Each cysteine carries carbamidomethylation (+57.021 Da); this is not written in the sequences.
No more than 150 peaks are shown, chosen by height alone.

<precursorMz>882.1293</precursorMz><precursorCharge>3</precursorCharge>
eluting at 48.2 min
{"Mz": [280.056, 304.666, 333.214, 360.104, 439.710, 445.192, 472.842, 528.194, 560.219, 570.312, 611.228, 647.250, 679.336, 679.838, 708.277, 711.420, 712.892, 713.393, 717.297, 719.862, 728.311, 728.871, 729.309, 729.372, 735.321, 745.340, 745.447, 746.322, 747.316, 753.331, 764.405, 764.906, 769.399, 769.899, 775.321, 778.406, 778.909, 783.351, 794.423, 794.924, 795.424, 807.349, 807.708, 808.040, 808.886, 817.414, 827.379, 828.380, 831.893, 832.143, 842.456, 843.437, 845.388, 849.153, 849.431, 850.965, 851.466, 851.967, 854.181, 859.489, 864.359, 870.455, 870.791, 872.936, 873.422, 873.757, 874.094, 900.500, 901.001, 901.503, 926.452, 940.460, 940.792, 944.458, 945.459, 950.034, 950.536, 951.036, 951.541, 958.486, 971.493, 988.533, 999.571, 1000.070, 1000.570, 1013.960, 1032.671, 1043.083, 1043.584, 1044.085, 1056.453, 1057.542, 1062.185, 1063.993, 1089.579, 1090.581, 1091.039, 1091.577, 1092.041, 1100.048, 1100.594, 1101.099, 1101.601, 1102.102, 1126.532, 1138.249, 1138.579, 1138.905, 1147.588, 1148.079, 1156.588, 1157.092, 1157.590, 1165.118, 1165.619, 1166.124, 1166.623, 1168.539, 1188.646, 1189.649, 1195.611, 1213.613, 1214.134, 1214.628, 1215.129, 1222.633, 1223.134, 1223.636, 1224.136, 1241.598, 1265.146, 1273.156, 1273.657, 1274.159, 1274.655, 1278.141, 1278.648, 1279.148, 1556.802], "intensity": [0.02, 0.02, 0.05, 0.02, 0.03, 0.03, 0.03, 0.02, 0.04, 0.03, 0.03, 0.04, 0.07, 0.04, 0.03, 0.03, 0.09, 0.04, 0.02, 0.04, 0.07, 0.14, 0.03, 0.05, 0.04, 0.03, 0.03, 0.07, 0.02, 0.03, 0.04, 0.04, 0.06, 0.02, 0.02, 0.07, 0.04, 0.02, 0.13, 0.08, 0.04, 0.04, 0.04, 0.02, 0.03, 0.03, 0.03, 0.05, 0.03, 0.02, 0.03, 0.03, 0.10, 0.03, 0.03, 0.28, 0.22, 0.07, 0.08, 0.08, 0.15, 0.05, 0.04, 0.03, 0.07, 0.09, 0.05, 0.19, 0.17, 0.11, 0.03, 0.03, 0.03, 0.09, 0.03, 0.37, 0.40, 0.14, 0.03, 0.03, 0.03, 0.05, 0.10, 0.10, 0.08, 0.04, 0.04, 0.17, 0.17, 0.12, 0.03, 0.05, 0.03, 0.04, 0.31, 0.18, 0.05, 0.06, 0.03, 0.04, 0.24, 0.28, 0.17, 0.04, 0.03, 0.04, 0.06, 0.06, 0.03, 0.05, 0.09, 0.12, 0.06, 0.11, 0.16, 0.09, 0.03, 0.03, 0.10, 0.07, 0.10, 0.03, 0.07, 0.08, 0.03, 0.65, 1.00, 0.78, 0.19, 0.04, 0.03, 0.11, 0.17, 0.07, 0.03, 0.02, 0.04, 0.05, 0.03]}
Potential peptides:
1. VTDEDSVVVIYHVVTENDLAISVK	0.99
Formula: C117H190N28O41 | Calculated mass: 2643.3643 Da | Precursor error: +0.7 ppm | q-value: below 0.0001 | Neutral mass: 2643.366 Da | Order not fixed by the main ion series: D18-A20, S22-K24
Peak assignments:
mz,ion
333.21,y3
745.45,y7
859.49,y8
988.53,y9
1089.58,y10
1188.65,y11
712.89,y13²⁺
794.42,y14²⁺
850.97,y15²⁺
900.50,y16²⁺
950.03,y17²⁺
999.57,y18²⁺
1043.08,y19²⁺
1100.59,y20²⁺
1165.12,y21²⁺
1222.63,y22²⁺
1273.16,y23²⁺
445.19,b4
560.22,b5
647.25,b6
746.32,b7
845.39,b8
944.46,b9
1057.54,b10
679.34,b12²⁺
728.87,b13²⁺
778.41,b14²⁺
1100.05,b20²⁺
1156.59,b21²⁺
842.46,y8-NH3
728.31,b7-H2O
827.38,b8-H2O
926.45,b9-H2O
719.86,b13-H2O²⁺
769.40,b14-H2O²⁺
1091.04,b20-H2O²⁺
1147.59,b21-H2O²⁺
1148.08,b21-NH3²⁺
360.10,int(DED)
679.84,b12²⁺+i
713.39,y13²⁺+i
729.31,b7-H2O+i
729.37,b13²⁺+i
769.90,b14-H2O²⁺+i
778.91,b14²⁺+i
794.92,y14²⁺+i
795.42,y14²⁺+2i
851.47,y15²⁺+i
851.97,y15²⁺+2i
901.00,y16²⁺+i
901.50,y16²⁺+2i
945.46,b9+i
950.54,y17²⁺+i
951.04,y17²⁺+2i
951.54,y17²⁺+3i
1000.07,y18²⁺+i
1000.57,y18²⁺+2i
1043.58,y19²⁺+i
1044.09,y19²⁺+2i
1090.58,y10+i
1091.58,y10+2i
1101.10,y20²⁺+i
1101.60,y20²⁺+2i
1102.10,y20²⁺+3i
1157.09,b21²⁺+i
1157.59,b21²⁺+2i
1165.62,y21²⁺+i
1166.12,y21²⁺+2i
1166.62,y21²⁺+3i
1189.65,y11+i
1223.13,y22²⁺+i
1223.64,y22²⁺+2i
1224.14,y22²⁺+3i
1273.66,y23²⁺+i
1274.16,y23²⁺+2i
1274.66,y23²⁺+3i

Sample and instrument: The sample under study is from Staphylococcus aureus. Sample conditions: strain: USA300 JE2; material: cells; medium: tryptic soy agar with 100 mM MgCl2; time: 24 h growth; extract: streptavidin enrichment of probe-labelled proteins. The digestion used trypsin. For these measurements the instrument was LTQ Orbitrap and fragmentation was done by CID.